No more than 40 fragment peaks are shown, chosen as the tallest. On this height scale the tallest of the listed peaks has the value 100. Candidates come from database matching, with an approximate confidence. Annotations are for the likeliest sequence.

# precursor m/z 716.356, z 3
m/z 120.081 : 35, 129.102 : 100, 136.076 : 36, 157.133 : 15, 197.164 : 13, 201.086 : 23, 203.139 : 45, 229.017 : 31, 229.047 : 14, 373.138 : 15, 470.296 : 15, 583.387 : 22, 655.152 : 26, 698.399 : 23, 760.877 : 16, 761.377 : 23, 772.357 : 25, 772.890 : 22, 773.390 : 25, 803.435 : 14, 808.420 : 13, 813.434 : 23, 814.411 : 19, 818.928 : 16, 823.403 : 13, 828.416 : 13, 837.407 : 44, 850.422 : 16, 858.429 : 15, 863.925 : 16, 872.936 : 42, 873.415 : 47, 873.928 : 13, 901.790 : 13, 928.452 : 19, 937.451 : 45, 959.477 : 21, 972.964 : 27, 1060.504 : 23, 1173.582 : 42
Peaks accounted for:
| m/z | ion |
|---|---|
| 203.139 | y2 +LA |
| 470.296 | b4 |
| 583.387 | b5 +L |
| 698.399 | b6 +D |
| 813.434 | b7 +D |
| 1060.504 | b9 +SC[Carbamidomethyl] |
| 1173.582 | b10 +I |
| 772.890 | b13^2 +KNE |
| 837.407 | b14^2 +E |
| 872.936 | b15^2 +A |
| 937.451 | b16^2 +E |
| 972.964 | b17^2 +A |
| 828.416 | b14-H2O^2 |
| 863.925 | b15-H2O^2 |
| 928.452 | b16-H2O^2 |
| 201.086 | internal-EA |
| 373.138 | internal-NEE |
| 773.390 | b13^2 isotope |
Proposed peptide: KIDLLDDSC[Carbamidomethyl]IKNEEAEALA
Assignment confidence: almost certain, 99%
Other possibilities: none
Mods: carbamidomethylation on C9
Formula: C90H151N23O35S
Calculated monoisotopic mass: 2146.0464 Da
Intensity explained: 48%
Bonds covered: 11 of 18
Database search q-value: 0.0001
Source protein: Ras-related protein Rab-23 (RAB23, Q9ULC3)
Species: Homo sapiens
Observed mass: 2146.046 Da

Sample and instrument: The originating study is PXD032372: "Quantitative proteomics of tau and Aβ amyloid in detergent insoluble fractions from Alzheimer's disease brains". The biological material was derived from Homo sapiens. Conditions of this sample: material: frontal cortex; clinical group: Alzheimer's disease. Protease: Lys-N. MS2 spectra: HCD, acquired on Orbitrap Eclipse.